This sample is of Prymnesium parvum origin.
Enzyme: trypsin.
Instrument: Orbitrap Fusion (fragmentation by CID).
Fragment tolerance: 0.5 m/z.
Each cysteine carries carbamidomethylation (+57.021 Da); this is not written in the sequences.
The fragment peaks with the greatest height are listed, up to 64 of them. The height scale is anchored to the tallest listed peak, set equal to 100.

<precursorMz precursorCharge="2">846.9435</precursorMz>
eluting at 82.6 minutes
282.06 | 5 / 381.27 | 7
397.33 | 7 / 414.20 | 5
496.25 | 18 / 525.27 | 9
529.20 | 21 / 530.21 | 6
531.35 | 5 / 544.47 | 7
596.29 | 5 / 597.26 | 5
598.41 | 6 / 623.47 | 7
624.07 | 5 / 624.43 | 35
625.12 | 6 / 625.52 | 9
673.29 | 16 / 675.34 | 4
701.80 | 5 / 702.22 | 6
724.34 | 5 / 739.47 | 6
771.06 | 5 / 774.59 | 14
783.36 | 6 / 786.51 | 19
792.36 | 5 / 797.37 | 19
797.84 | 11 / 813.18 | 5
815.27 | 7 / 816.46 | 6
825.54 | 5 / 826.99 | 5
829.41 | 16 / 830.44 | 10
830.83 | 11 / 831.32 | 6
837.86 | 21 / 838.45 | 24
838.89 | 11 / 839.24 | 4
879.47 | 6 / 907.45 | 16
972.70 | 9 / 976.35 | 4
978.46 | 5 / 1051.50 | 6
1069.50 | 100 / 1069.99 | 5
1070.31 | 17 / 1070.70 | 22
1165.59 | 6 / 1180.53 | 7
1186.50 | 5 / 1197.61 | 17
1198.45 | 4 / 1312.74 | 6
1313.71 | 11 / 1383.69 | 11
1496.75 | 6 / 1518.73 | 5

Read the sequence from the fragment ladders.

The neutral mass of the precursor (m/z 846.9435, 2+) is 1691.872 Da.

Take water plus a proton (19.018) as the start and read the y series from the C-terminus:
y? 544.47: +525.45 = residues not identified by this step
y? 673.29: +128.82 = E
y? 786.51: +113.22 = L/I
y? 972.70: +186.19 = a gap that may be W, or A + D, or E + G, or S + V (this step gives no order)
y? 1069.50: +96.80 = P
y? 1197.61: +128.11 = K/Q
y? 1312.74: +115.13 = D
y? 1383.69: +70.95 = A
y? 1496.75: +113.06 = L/I
Remaining mass between the last y ion and MH+: 196.13 = a gap that may be P + V (this step gives no order)

b series, reading in from the N-terminus, initial value a proton (1.007):
b? 381.27: +380.26 = residues not identified by this step
b? 496.25: +114.98 = D
b? 624.43: +128.18 = K/Q
b? 792.36: +167.93 = a gap that may be A + P (this step gives no order)
b? 907.45: +115.09 = D
b? 1518.73: +611.28 = residues not identified by this step
Step from the last b ion to MH+ less water: 156.14 = R

The complement of y 972.70 lies 71.17 from b 792.36: A
The complement of y 544.47 lies 369.31 from b 1518.73: residues not identified by this step

These singly charged ions give only part of the sequence: [196.13]LAD(K/Q)PADLE[369.31]R. Mass does not tell L from I, so L stands for either.

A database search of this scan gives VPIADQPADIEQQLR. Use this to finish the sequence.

- VP: calculated 196.121, observed 196.13
- QQL: calculated 369.201, observed 369.31
Its calculated mass is 1691.884 Da, and the precursor gives 1691.872.

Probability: 0.99
Fragment matches: {"381.27": "b4", "496.25": "b5", "544.47": "y4", "596.29": "a6", "624.43": "b6", "673.29": "y5", "774.59": "b8-H2O", "786.51": "y6", "792.36": "b8", "797.37": "y14^2+", "837.86": "prec-H2O^2+", "879.47": "a9", "907.45": "b9", "972.70": "y8", "1051.50": "y9-H2O", "1069.50": "y9", "1180.53": "y10-NH3", "1197.61": "y10", "1198.45": "y10 13C", "1312.74": "y11", "1383.69": "y12", "1496.75": "y13", "1518.73": "b14"}